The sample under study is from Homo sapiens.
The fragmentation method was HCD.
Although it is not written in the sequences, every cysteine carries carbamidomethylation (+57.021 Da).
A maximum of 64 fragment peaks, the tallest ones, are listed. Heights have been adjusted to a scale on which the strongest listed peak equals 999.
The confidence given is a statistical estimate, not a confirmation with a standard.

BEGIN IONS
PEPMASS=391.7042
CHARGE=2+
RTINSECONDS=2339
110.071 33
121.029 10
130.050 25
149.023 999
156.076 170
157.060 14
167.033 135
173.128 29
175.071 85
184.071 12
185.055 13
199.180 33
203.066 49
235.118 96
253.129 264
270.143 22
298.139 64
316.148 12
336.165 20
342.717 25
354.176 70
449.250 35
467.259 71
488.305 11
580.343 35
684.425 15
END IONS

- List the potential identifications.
  DSLITPH - 99%

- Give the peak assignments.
  253.13: y2+ | 156.08: y1+ | 235.12: y2-H2O+ | 175.07: a2+ | 467.26: y4+ | 354.18: y3+ | 298.14: b3-H2O+ | 203.07: b2+ | 580.34: y5+ | 449.25: y4-H2O+ | 110.07: immonium H | 336.17: y3-H2O+ | 185.06: b2-H2O+ | 316.15: b3+